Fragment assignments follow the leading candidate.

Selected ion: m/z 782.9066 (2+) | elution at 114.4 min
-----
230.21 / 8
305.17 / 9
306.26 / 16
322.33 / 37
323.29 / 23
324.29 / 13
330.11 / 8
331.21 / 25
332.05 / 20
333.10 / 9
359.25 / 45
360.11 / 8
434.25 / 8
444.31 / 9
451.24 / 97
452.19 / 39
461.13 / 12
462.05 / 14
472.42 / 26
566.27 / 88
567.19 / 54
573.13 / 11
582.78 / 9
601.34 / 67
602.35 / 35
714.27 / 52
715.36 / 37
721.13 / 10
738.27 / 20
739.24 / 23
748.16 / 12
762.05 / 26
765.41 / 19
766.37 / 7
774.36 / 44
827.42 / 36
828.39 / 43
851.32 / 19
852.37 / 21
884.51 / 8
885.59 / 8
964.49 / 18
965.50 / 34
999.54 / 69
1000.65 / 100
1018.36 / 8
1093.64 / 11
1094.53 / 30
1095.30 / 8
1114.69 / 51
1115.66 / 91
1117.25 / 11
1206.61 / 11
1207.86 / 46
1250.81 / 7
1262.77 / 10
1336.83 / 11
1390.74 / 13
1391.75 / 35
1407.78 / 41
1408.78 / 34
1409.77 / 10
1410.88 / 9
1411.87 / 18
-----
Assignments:
451.24  y3
566.27  y4
999.54  b7
601.34  b3
1114.69  b8
359.25  b1
452.19  y3 isotope
827.42  b5
472.42  b2
331.21  a1
738.27  y6
851.32  y7
964.49  y8
1390.74  b10
1093.64  y9
1206.61  y10
444.31  a2
360.11  b1 isotope
884.51  b6
434.25  y3-NH3
Best candidate: [+229.1629]-EIEIIGDDFER
Est. probability: 0.99
Monoisotopic mass: 1563.7983 Da
Precursor mass error: +0.2 ppm
Intensity explained: 38%
Bond coverage: 9 of 10
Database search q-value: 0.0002
Protein: Uncharacterized protein (PAPYR_6281, A0ABQ8UFH6)
Residues whose order the peaks leave open: F9-E10

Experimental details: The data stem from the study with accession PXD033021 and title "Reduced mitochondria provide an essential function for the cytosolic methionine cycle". The sample was obtained from Paratrimastix pyriformis. Recorded for this sample: material: cells; tmt channels: differential centrifugation subcellular fractions (LOPIT). The digesting enzyme was trypsin. Fragmentation: CID; instrument: Orbitrap Fusion. The fragment scans are low resolution (about ±0.5 m/z).